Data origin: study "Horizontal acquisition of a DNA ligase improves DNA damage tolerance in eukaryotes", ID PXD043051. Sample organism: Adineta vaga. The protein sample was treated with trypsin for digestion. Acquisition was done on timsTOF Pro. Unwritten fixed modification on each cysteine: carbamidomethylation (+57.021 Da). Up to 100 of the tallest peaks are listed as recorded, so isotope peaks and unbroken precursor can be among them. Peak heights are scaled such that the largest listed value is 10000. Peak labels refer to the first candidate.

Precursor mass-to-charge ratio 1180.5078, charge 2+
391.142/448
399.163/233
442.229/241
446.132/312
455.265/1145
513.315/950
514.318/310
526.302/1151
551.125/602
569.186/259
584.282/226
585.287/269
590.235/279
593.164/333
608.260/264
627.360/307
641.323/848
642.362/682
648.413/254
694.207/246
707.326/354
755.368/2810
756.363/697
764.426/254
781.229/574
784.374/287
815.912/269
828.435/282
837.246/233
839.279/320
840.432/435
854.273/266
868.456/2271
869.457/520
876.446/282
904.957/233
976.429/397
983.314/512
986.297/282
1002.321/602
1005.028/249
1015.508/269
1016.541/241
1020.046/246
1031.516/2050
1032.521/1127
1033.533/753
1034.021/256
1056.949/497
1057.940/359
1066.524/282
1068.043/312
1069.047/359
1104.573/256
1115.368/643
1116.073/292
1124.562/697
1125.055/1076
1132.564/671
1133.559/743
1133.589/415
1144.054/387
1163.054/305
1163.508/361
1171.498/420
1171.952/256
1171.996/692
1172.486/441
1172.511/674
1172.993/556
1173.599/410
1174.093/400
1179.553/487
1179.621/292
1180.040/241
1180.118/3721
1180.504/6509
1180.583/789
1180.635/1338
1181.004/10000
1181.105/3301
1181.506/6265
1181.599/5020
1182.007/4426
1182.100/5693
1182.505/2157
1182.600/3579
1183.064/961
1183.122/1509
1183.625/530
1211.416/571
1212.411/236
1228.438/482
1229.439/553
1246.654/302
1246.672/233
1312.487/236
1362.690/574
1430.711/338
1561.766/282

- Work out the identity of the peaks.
  b3-H2O (391.14); y4 (455.27); y5 (526.30); int. CCDD (551.13); b4 (569.19); y6 (641.32); y7 (755.37); b6-H2O (781.23); y8 (868.46); y8 iso1 (869.46); y17(2+) (976.43); b8-H2O (983.31); y9 (1031.52); y9 iso1 (1032.52); b9 (1115.37); y10 (1132.56); y10 iso1 (1133.56); p-H2O(2+) (1171.50); p-NH3(2+) (1172.00); p(2+) (1180.50); p(2+) iso1 (1181.00); p(2+) iso2 (1181.51); p(2+) iso3 (1182.01); b10-NH3 (1211.42); b10-NH3 iso1 (1212.41); b10 (1228.44); b10 iso1 (1229.44); b11-NH3 (1312.49); y13 (1430.71); y14 (1561.77)

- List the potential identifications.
  FTCCDDMANLTYLNDASVLH
Assignment confidence: confident

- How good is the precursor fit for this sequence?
  The mass error is +3.9 ppm, as the calculated m/z is 1180.5032.

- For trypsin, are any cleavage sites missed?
  Count: 0.